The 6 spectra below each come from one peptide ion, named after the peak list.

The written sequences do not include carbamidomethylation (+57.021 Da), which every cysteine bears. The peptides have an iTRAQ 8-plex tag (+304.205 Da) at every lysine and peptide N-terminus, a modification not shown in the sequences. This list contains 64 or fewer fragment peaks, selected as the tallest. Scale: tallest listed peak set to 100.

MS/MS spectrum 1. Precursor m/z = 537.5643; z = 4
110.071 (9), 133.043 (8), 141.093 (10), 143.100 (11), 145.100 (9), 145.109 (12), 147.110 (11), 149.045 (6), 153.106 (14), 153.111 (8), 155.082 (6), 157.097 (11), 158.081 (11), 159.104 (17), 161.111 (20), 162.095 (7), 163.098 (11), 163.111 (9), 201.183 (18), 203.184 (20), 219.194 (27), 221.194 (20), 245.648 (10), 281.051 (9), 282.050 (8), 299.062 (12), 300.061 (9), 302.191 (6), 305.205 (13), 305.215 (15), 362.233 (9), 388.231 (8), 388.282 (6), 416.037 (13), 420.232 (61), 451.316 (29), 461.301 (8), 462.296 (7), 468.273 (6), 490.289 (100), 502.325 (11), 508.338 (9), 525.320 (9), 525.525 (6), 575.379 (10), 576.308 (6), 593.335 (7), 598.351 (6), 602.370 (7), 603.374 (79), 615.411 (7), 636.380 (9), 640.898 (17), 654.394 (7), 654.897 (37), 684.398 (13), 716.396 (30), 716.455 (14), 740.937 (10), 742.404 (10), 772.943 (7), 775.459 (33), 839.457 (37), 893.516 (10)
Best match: GQILCKPGSM[+15.9949]K, probability 0.99
Chemical formula: C72[13C]21H163N24[15N]3O25S2
Ions assigned: 451.316 y1 | 598.351 y2 | 742.404 y4 | 839.457 y5 | 420.232 y5^2 | 636.380 y6^2 | 716.396 y7^2 | 772.943 y8^2 | 893.516 y10^2 | 362.233 b1 | 490.289 b2 | 603.374 b3 | 716.455 b4 | 654.897 b6^2 | 775.459 y5-CH4SO | 388.231 y5-CH4SO^2 | 684.398 y7-CH4SO^2 | 740.937 y8-CH4SO^2 | 462.296 a2 | 575.379 a3 | 155.082 internal PG | 593.335 internal CK | 133.043 imm. C(cam) | 305.215 intact tag

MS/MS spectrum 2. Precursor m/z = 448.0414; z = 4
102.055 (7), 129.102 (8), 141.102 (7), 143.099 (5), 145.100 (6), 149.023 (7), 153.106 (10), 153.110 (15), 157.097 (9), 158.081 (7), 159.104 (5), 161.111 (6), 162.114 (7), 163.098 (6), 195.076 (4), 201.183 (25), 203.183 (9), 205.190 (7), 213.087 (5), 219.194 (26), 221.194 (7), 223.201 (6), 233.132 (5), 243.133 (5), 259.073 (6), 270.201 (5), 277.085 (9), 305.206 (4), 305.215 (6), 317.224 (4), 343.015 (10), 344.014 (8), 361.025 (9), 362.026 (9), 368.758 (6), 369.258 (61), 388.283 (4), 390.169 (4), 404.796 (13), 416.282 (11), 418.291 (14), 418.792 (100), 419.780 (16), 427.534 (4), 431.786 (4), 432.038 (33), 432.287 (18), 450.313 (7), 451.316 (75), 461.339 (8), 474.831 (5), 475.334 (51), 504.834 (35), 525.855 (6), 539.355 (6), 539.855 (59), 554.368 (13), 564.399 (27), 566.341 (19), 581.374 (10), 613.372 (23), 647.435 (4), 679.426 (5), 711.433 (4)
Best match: KVIEM[+15.9949]LK, probability 0.99
Chemical formula: C60[13C]21H145N18[15N]3O20S
Ions assigned: 451.316 y1 | 564.399 y2 | 711.433 y3 | 369.258 b1^2 | 418.792 b2^2 | 475.334 b3^2 | 539.855 b4^2 | 613.372 b5^2 | 647.435 y3-CH4SO | 432.038 precursor-CH4SO^4 | 243.133 internal IE | 259.073 internal EM[+15.9949]-H2O | 277.085 internal EM[+15.9949] | 390.169 internal IEM[+15.9949] | 102.055 imm. E | 305.215 intact tag | 432.287 precursor-CH4SO^4 iso1

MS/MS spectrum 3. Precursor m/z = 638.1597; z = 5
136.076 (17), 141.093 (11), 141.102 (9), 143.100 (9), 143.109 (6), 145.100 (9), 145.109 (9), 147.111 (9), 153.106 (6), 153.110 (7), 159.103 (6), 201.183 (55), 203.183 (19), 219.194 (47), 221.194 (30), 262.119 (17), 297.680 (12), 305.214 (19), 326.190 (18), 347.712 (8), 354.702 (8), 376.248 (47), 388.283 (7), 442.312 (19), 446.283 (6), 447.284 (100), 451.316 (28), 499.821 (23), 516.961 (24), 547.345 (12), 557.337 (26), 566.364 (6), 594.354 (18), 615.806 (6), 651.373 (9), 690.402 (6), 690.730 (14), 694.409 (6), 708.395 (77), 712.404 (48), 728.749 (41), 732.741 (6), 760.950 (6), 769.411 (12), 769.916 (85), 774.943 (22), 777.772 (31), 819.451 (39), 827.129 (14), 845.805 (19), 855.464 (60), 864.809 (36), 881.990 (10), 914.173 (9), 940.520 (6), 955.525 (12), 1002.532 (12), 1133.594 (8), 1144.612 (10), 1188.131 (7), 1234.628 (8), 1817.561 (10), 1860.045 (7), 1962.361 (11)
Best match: AAFGGFFNKVDFYDDKK with an M+1 precursor, probability 0.99
Chemical formula: C122[13C]28H225N33[15N]4O38
Ions assigned: 451.316 y1 | 442.312 y2^2 | 499.821 y3^2 | 557.337 y4^2 | 712.404 y6^2 | 769.916 y7^2 | 819.451 y8^2 | 690.730 y9^3 | 728.749 y10^3 | 777.772 y11^3 | 845.805 y13^3 | 864.809 y14^3 | 376.248 b1 | 447.284 b2 | 594.354 b3 | 651.373 b4 | 708.395 b5 | 855.464 b6 | 1002.532 b7 | 774.943 b9^2 | 881.990 b11^2 | 955.525 b12^2 | 566.364 a3 | 262.119 internal FN | 547.345 internal NK | 694.409 internal FNK | 136.076 imm. Y | 305.214 intact tag

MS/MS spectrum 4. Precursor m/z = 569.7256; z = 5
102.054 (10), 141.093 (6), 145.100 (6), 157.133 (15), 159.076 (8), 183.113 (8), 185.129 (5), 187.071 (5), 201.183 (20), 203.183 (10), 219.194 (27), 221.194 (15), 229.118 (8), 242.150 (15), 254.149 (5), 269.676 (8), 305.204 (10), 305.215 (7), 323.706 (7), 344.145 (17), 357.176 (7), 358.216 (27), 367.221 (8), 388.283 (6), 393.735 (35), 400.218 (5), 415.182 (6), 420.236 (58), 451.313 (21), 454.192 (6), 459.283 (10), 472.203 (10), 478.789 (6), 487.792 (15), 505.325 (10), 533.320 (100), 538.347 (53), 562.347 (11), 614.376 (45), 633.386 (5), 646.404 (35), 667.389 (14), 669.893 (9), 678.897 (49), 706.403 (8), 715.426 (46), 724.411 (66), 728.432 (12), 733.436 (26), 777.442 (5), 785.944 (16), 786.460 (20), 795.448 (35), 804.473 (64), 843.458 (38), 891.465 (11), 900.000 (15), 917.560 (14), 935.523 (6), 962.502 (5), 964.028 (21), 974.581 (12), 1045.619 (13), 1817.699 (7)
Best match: DILSAIGALDDVEKAGESK with an M+1 precursor, probability 0.99
Chemical formula: C103[13C]21H211N30[15N]3O41
Ions assigned: 451.313 y1 | 538.347 y2 | 269.676 y2^2 | 667.389 y3 | 724.411 y4 | 795.448 y5 | 614.376 y6^2 | 678.897 y7^2 | 728.432 y8^2 | 785.944 y9^2 | 843.458 y10^2 | 900.000 y11^2 | 935.523 y12^2 | 964.028 y13^2 | 420.236 b1 | 533.320 b2 | 646.404 b3 | 733.436 b4 | 804.473 b5 | 917.560 b6 | 974.581 b7 | 1045.619 b8 | 706.403 y4-H2O | 777.442 y5-H2O | 669.893 y7-H2O^2 | 715.426 b4-H2O | 786.460 b5-H2O | 505.325 a2 | 157.133 internal AI-CO | 159.076 internal SA | 185.129 internal AI | 187.071 internal GE | 229.118 internal LD | 242.150 internal AIG | 344.145 internal LDD | 357.176 internal GALD | 415.182 internal ALDD | 562.347 internal EK | 633.386 internal EKA | 102.054 imm. E | 305.215 intact tag

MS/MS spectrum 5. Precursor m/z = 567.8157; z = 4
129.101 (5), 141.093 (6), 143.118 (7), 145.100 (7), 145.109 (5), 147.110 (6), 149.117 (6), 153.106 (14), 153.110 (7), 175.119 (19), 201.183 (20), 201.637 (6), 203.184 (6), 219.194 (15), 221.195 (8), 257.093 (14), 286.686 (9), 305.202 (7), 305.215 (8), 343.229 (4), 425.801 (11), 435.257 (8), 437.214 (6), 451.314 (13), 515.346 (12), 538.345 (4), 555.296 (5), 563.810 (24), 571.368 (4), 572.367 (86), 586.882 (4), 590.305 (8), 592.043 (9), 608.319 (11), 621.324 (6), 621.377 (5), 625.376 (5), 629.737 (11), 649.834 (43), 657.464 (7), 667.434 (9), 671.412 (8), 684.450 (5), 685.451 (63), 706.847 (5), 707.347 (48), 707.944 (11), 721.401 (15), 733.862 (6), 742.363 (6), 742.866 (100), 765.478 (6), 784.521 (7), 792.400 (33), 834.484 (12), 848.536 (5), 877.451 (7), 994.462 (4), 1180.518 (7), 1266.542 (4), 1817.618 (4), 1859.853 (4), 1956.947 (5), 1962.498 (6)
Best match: PLGLVADGDQEKFDR, probability 0.99
Chemical formula: C86[13C]14H162N26[15N]2O31
Ions assigned: 175.119 y1 | 437.214 y3 | 435.257 y4^2 | 563.810 y6^2 | 621.324 y7^2 | 649.834 y8^2 | 707.347 y9^2 | 742.866 y10^2 | 792.400 y11^2 | 877.451 y13^2 | 515.346 b2 | 572.367 b3 | 685.451 b4 | 784.521 b5 | 555.296 y6-NH3^2 | 733.862 y10-H2O^2 | 657.464 a4 | 305.215 intact tag

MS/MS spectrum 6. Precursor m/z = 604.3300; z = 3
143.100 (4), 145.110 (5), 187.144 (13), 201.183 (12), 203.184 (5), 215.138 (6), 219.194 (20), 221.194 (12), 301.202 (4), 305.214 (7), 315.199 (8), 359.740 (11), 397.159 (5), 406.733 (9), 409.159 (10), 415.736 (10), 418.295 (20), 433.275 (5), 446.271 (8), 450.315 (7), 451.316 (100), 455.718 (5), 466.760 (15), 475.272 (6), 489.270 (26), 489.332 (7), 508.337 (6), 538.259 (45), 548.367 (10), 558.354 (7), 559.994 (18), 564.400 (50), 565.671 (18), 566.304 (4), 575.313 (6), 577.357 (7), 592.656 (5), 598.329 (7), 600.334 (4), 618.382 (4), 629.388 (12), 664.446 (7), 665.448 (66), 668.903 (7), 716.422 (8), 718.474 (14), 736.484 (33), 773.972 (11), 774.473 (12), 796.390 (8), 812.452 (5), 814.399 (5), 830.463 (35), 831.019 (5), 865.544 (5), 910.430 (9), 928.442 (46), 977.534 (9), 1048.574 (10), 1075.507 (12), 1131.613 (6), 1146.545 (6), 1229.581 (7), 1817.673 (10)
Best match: IAS[+79.9663]ASNFATLK, probability 0.99
Chemical formula: C64[13C]14H132N19[15N]2O25P
Ions assigned: 451.316 y1 | 564.400 y2 | 665.448 y3 | 736.484 y4 | 418.295 b1 | 489.332 b2 | 814.399 b5 | 928.442 b6 | 1075.507 b7 | 1146.545 b8 | 718.474 y4-H2O | 359.740 y4-H2O^2 | 865.544 y5-H2O | 433.275 y5-H2O^2 | 558.354 b3-H3PO4 | 629.388 b4-H3PO4 | 716.422 b5-H3PO4 | 796.390 b5-H2O | 830.463 b6-H3PO4 | 910.430 b6-H2O | 977.534 b7-H3PO4 | 1048.574 b8-H3PO4 | 1229.581 b9-H2O | 598.329 precursor-H2O^3 | 187.144 internal TL-CO | 215.138 internal TL | 305.214 intact tag

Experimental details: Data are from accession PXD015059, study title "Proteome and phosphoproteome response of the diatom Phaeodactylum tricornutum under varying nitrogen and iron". Organism of origin: Phaeodactylum tricornutum. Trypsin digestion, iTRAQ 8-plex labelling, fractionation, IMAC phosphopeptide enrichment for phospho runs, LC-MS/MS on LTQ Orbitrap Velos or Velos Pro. These spectra were measured on LTQ Orbitrap Velos.